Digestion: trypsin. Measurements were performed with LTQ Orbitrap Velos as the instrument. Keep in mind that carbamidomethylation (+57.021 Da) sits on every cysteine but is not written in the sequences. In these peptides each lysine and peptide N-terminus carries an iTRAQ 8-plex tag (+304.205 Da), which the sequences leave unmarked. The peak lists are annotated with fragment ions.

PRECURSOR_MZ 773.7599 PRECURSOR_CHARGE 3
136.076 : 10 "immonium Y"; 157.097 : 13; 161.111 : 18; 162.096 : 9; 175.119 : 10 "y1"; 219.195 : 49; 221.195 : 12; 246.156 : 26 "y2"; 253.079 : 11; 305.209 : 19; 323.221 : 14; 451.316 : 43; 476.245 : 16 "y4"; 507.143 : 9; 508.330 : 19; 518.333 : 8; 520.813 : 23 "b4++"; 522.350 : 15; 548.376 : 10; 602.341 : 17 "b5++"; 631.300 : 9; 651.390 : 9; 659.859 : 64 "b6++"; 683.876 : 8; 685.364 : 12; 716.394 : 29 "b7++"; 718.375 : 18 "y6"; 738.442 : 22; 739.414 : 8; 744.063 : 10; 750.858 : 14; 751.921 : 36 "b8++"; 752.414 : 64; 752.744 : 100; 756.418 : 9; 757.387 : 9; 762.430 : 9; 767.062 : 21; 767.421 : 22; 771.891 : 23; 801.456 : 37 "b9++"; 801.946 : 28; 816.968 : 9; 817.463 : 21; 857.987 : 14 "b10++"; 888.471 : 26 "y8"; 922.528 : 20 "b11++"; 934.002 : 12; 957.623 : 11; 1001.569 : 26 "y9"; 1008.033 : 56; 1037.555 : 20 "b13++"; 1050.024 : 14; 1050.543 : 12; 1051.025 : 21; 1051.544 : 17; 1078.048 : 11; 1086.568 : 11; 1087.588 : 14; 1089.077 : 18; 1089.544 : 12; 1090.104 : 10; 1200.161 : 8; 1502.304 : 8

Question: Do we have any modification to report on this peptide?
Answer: Yes, as follows: deamidation on Q13.

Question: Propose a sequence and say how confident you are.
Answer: SKSEYDIAVIETQ(deam)AR, probability 98%